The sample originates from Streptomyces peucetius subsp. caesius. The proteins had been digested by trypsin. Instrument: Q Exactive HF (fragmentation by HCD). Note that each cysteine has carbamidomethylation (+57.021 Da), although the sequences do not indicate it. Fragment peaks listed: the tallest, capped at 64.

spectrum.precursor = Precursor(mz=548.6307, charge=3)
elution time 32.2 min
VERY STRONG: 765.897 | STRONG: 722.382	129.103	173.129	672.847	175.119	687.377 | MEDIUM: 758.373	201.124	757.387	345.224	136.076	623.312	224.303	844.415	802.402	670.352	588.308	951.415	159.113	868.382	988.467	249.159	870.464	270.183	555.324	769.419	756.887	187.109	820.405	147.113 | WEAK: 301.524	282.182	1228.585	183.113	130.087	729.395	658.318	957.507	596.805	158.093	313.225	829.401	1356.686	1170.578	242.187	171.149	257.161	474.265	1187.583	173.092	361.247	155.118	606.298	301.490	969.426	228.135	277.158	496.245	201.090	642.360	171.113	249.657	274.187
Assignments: y1-NH3+ = 158.093, SV-CO internal = 159.113, AV internal = 171.113, a2+ = 173.129, y1+ = 175.119, b2-H2O+ = 183.113, SV internal = 187.109, b2+ = 201.124, y2-NH3+ = 257.161, y2+ = 274.187, b3-H2O+ = 282.182, y3+ = 345.224, y4+ = 474.265, y5+ = 588.308, y11++ = 623.312, y6-NH3+ = 670.352, y12++ = 672.847, y6+ = 687.377, y13++ = 722.382, y14-H2O++ = 756.887, y14-NH3++ = 757.387, y14++ = 765.897, y7+ = 802.402, b9+ = 957.507, y9+ = 988.467, y11-NH3+ = 1228.585
Putative peptide: ISVVTRADDVNEAVR [very high]
Modified residues: none; Formula: C68H118N22O25; Theoretical neutral mass: 1642.8638 Da; Error: +3.9 ppm; Explained intensity: 63%; Bonds covered: 12 of 14; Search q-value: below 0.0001; Organism: Streptomyces peucetius; Neutral mass: 1642.870 Da